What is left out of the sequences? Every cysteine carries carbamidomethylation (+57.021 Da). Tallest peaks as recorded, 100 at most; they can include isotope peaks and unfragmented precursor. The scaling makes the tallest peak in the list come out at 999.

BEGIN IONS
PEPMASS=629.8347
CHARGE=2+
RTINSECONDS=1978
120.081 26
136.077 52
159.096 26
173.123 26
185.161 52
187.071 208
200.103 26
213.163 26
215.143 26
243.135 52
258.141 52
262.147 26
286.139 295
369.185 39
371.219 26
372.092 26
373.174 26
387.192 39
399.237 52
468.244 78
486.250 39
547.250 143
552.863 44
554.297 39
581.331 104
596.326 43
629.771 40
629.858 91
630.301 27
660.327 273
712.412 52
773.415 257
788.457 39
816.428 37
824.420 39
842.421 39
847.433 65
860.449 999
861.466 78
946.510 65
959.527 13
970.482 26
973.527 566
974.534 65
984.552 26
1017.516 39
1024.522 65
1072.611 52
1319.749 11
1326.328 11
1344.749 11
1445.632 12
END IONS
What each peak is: 547.250 (y4), 660.327 (y5 +I), 773.415 (y6 +L), 860.449 (y7 +S), 973.527 (y8 +I), 1072.611 (y9 +V), 187.071 (b2 +DA), 286.139 (b3 +V), 486.250 (b5 +IS), 712.412 (b7 +LI), 842.421 (y7-H2O), 468.244 (b5-H2O), 581.331 (b6-H2O), 258.141 (a3), 974.534 (y8 isotope)
Ranked matches:
1) DAVISLIDQER [0.99]
Modifications: none
Molecular formula: C53H91N15O20
Precursor mass error: -1.3 ppm
Share of listed intensity explained: 70%
Bond coverage: 6 of 10
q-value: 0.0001
Observed mass: 1257.655 Da
Residues whose order the peaks leave open: D1-A2, D8-R11

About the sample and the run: Sample origin: Actinidia chinensis. EVs pelleted by ultracentrifugation (100000 g) from germination medium, lysed in RIPA, S-trap trypsin digestion, RP-HPLC (C18 microflow) on TripleTOF 6600+, data-dependent acquisition (Top 30). Digestion was done with trypsin. Mass spectrometer: TripleTOF 6600.